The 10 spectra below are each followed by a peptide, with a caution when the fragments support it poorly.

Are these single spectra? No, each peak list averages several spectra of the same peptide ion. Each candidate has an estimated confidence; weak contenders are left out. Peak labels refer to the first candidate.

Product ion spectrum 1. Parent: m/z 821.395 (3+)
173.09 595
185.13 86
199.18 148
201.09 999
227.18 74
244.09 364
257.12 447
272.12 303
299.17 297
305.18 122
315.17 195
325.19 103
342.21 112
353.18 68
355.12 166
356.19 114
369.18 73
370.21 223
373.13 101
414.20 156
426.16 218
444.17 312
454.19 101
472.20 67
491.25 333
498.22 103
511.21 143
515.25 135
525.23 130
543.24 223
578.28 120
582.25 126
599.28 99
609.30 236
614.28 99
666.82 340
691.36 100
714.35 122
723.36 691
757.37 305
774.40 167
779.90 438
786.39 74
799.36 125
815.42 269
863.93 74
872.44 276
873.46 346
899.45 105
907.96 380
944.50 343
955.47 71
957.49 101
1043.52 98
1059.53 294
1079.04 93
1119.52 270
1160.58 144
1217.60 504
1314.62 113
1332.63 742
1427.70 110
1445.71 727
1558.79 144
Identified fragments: 173.09: a2, 201.09: b2, 244.09: int AGD, 257.12: int ANA, 272.12: b3, 299.17: int NAI, 356.19: int VANA, 370.21: int ANAI, 373.13: int EAGD, 426.16: b5-H2O, 444.17: b5, 491.25: y5, 515.25: a6, 525.23: b6-H2O, 543.24: b6, 614.28: b7, 799.36: b9
Top hit: AEAGDVANAILDGTDAVMLSGESAKG
Assignment confidence: 0.90
Explained intensity: 34%
Bonds covered: 7 of 25
Protein: Pyruvate kinase I (pykF, P0AD61)
Species: Escherichia coli
Residues whose order the peaks leave open: A1-E2, G4-D5, N8-A9, I10-G21, E22-G26

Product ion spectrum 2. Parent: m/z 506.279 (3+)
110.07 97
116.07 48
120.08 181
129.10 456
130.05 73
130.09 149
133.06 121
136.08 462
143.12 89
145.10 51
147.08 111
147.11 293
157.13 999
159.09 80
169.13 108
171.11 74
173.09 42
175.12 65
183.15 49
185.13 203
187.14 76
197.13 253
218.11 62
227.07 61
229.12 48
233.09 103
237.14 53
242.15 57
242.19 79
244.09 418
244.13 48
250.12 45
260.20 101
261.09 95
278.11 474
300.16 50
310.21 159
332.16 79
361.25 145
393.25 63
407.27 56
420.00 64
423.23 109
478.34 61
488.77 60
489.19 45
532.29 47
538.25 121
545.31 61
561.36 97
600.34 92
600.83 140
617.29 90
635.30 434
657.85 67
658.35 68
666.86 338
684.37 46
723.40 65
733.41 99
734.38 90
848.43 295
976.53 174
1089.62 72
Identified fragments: 129.10: y1-H2O, 130.09: y1-NH3, 147.11: y1, 157.13: a2, 185.13: b2, 242.19: y2-H2O, 260.20: y2, 300.16: b3, 361.25: y3, 488.77: y9++, 545.31: y10++, 561.36: y5, 600.34: y11-H2O++, 600.83: y11-NH3++, 657.85: y12-H2O++, 658.35: y12-H2O++ isotope, 666.86: y12++, 723.40: y13++, 733.41: y7, 848.43: y8, 976.53: y9, 1089.62: y10
Top hit: ALDQLKDGDTVTIK
Assignment confidence: 0.99
Explained intensity: 46%
Bonds covered: 11 of 13
Residues whose order the peaks leave open: G8-D9, T10-V11

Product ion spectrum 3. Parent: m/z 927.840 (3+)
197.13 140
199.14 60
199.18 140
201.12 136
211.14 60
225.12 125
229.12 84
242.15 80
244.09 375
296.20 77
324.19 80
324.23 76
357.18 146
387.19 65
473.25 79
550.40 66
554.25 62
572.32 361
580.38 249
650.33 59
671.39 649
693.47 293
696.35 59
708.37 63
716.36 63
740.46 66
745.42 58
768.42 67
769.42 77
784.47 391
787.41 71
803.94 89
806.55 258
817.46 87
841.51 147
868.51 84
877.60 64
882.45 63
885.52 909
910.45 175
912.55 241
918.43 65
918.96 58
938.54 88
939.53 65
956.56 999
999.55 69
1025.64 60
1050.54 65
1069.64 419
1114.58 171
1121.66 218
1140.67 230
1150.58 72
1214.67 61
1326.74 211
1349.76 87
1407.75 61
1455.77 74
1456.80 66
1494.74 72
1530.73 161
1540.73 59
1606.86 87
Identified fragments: 580.38: b6, 693.47: b7, 708.37: y14-NH3++, 768.42: b15++, 803.94: b16++, 806.55: b8, 877.60: b9, 1121.66: b11, 1214.67: y23++, 1349.76: b13, 1606.86: b16
Top hit: AGKPLLIIAEDVEGEALATLVVN(+0.98)TMRG
Assignment confidence: 0.85
Explained intensity: 15%
Bonds covered: 9 of 26
Protein: Chaperonin GroEL (groEL, P0A6F5)
Species: Escherichia coli
Residues whose order the peaks leave open: A1-P4, E10-D11, V12-E13, G14-E15, L17-G27

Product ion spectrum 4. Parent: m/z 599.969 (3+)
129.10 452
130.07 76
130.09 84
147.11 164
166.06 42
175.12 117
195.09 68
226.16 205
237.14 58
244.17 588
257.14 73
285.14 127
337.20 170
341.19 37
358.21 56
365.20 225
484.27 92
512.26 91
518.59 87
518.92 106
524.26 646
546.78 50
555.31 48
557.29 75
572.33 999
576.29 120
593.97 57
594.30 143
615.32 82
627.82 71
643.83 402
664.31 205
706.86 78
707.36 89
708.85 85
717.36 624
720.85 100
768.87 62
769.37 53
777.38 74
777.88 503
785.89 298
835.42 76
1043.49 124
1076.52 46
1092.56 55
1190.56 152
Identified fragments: 129.10: y1-H2O, 130.09: y1-NH3, 147.11: y1, 195.09: int GH, 226.16: y2-H2O, 237.14: int VH, 244.17: y2, 257.14: int HF-CO, 285.14: int HF, 337.20: a4, 341.19: y3-NH3, 358.21: y3, 365.20: b4, 484.27: a5, 512.26: b5, 524.26: y12+++, 546.78: y8++, 557.29: y13+++, 576.29: y14+++, 593.97: precursor-H2O+++, 594.30: precursor-NH3+++, 615.32: y9++, 627.82: b11++, 643.83: y10++, 707.36: y5, 708.85: y11-NH3++, 717.36: y11++, 720.85: b12++, 768.87: b13-H2O++, 769.37: b13-NH3++, 777.38: y12-NH3++, 777.88: b13++, 785.89: y12++, 1092.56: y8
Top hit: AGVHFGHQTRYWNPK
Assignment confidence: 0.99
Explained intensity: 74%
Bonds covered: 12 of 14
Protein: Small ribosomal subunit protein uS2 (rpsB, P0A7V0)
Species: Escherichia coli
Residues whose order the peaks leave open: Q8-R10

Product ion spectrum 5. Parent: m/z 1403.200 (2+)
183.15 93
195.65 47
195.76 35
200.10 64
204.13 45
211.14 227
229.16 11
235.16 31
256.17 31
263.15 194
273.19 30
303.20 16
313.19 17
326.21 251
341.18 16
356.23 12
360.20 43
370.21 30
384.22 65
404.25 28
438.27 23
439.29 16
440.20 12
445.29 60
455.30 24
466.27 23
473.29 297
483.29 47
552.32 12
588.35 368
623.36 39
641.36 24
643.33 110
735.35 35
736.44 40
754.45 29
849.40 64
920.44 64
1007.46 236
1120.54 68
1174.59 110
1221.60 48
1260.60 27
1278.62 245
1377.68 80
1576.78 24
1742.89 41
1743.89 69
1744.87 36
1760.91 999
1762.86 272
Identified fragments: 200.10: int AQ, 204.13: y2, 256.17: int AIA, 303.20: y3, 313.19: int IAQ, 384.22: int AIAQ, 404.25: y4, 735.35: y7, 849.40: y8, 920.44: y9, 1007.46: y10, 1120.54: y11, 1221.60: y12, 1260.60: y13-H2O, 1278.62: y13, 1377.68: y14, 1576.78: y16, 1742.89: y18-H2O, 1743.89: y18-NH3, 1744.87: y18-NH3 isotope, 1760.91: y18
Top hit: ALSVPC(+57.02)SDSKAIAQVGTISANSDETVGK
Assignment confidence: 0.90
Explained intensity: 48%
Bonds covered: 13 of 27
Protein: Chaperonin GroEL (groEL, P0A6F5)
Species: Escherichia coli
Residues whose order the peaks leave open: A1-K10, A11-I12, A13-Q14, S22-E24, G27-K28

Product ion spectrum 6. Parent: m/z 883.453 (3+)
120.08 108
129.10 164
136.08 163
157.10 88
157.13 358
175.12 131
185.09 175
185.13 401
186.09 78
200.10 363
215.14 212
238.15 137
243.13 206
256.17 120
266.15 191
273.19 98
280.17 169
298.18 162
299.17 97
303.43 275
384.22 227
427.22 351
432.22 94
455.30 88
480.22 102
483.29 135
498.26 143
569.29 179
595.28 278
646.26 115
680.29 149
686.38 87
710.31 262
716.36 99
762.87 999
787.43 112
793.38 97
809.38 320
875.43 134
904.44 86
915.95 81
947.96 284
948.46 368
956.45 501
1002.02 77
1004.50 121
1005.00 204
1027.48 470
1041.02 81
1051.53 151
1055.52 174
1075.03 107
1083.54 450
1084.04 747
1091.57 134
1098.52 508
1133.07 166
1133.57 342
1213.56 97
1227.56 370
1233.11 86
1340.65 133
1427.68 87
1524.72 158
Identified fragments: 129.10: y1-H2O, 157.13: a2, 185.13: b2, 238.15: b3-H2O, 256.17: b3, 299.17: int AQV, 384.22: b4, 455.30: a5, 480.22: y4, 483.29: b5, 680.29: y6, 793.38: y7, 904.44: y17++, 915.95: y18-CH4SO++, 947.96: y18++, 948.46: y18++ isotope, 1004.50: y19++, 1005.00: y19++ isotope, 1051.53: y21-CH4SO++, 1075.03: y21-NH3++, 1083.54: y21++, 1084.04: y21++ isotope, 1091.57: y10, 1133.07: y22++, 1133.57: y22++ isotope, 1340.65: b14-NH3
Top hit: AIAQVGTISANSDETVGKLIAEAM(+15.99)DK
Assignment confidence: 0.90
Explained intensity: 40%
Bonds covered: 11 of 25
Protein: Chaperonin GroEL (groEL, P0A6F5)
Species: Escherichia coli
Residues whose order the peaks leave open: A1-I2, G6-T7, A10-V16, G17-L19, A21-E22, A23-K26

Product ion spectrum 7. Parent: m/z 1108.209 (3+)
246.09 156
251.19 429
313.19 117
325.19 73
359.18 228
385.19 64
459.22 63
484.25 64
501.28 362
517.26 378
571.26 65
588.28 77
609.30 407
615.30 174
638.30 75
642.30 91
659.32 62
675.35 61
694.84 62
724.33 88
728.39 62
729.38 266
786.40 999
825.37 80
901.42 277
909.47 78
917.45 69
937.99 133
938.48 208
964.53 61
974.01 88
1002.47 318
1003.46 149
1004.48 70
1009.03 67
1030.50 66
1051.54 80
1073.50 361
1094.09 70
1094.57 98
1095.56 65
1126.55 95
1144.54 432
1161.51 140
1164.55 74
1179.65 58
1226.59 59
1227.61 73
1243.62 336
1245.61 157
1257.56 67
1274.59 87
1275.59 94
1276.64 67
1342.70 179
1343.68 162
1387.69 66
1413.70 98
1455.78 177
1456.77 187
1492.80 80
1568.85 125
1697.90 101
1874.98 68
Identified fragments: 385.19: y7-NH3++, 484.25: y4-NH3, 501.28: y4, 615.30: y5-NH3, 728.39: y14++, 729.38: y6, 786.40: y7, 901.42: y8, 1002.47: y9, 1003.46: y9 isotope, 1073.50: y10, 1126.55: y11-H2O, 1144.54: y11, 1164.55: b11-NH3, 1226.59: y12-NH3, 1227.61: y12-NH3 isotope, 1243.62: y12, 1342.70: y13, 1343.68: y13 isotope, 1455.78: y14, 1456.77: y14 isotope, 1568.85: y15
Top hit: ADYVKN(+0.98)M(+15.99)ITGAAQMDGAILVVAATDGPMPQTR
Assignment confidence: 0.55
Close rivals: ADYVKN(+0.98)MITGAAQM(+15.99)DGAILVVAATDGPMPQTR (0.35)
These differ only in where the modification sits.

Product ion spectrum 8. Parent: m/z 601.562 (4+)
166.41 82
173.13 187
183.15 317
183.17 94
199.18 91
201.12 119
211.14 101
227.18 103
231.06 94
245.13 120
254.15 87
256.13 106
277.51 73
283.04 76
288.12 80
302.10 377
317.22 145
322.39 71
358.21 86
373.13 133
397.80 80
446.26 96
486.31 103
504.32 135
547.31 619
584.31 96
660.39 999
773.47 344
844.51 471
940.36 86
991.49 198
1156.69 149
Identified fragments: 173.13: int TV-CO, 199.18: int II-CO, 201.12: int TV, 227.18: int II, 231.06: int N(+0.98)D, 288.12: int TEG, 302.10: b3, 317.22: y3, 373.13: b4, 446.26: y4, 547.31: y5, 660.39: y6, 773.47: y7, 844.51: y8, 1156.69: y11
Top hit: AN(+0.98)DAAGDGTTTATVLAQAIITEGLK
Assignment confidence: 0.90
Explained intensity: 68%
Bonds covered: 9 of 24
Protein: Chaperonin GroEL (groEL, P0A6F5)
Species: Escherichia coli
Residues whose order the peaks leave open: A1-D3, A5-V14, L15-Q17, G23-K25

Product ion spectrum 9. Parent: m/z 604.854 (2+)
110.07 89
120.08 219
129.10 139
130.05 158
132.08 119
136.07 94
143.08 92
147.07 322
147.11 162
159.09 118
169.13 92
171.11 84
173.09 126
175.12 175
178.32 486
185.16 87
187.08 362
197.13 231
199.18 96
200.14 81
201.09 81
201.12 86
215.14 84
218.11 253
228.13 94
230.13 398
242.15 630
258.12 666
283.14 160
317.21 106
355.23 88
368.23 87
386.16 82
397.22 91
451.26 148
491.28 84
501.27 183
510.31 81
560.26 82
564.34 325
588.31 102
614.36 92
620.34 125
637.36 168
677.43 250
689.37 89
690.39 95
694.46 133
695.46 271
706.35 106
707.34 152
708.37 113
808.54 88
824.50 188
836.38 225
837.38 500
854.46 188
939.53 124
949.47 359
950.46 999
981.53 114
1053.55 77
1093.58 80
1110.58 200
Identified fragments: 130.05: y1-NH3, 143.08: b2, 147.07: y1, 201.09: y2-NH3, 218.11: y2, 242.15: b3, 355.23: b4, 620.34: b7-NH3, 637.36: b7, 854.46: y8
Top hit: AAVLPANLIQAQ
Assignment confidence: 0.99
Explained intensity: 18%
Bonds covered: 6 of 11
Protein: 6-phosphogluconate dehydrogenase, decarboxylating (gnd, P00350)
Species: Escherichia coli
Residues whose order the peaks leave open: P5-N7, L8-Q10

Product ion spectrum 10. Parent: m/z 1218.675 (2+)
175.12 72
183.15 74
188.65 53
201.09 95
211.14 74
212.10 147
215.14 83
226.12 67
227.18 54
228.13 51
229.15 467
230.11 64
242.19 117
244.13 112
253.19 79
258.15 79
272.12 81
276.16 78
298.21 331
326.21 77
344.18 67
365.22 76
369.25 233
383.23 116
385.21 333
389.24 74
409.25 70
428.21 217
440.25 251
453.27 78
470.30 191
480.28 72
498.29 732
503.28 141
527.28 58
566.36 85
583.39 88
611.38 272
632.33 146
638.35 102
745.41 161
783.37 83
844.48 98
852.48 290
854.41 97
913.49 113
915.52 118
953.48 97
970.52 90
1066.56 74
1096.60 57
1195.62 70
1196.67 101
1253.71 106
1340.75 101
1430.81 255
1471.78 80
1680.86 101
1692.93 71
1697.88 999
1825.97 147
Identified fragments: 201.09: int AE, 226.12: int GPA, 227.18: int LI, 228.13: int NL, 242.19: int LK, 258.15: y2-H2O, 276.16: y2, 298.21: b3, 369.25: b4, 389.24: y3, 470.30: a5, 480.28: b5-H2O, 498.29: b5, 503.28: y4, 583.39: a6, 611.38: b6, 632.33: y5, 745.41: y6, 844.48: y7, 913.49: y17++, 915.52: y8, 1096.60: b10, 1253.71: y12, 1340.75: y13, 1471.78: y14, 1680.86: y16-NH3, 1697.88: y16, 1825.97: y17
Top hit: ALIAELKPEMSGPALAVIENLEK
Assignment confidence: 0.99
Explained intensity: 55%
Bonds covered: 15 of 22
Protein: Protein FdhE (fdhE, P13024)
Species: Escherichia coli
Residues whose order the peaks leave open: A1-I3, P8-E9, G12-L15, E22-K23

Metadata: Sample species: Escherichia coli. How were the ions fragmented? By HCD.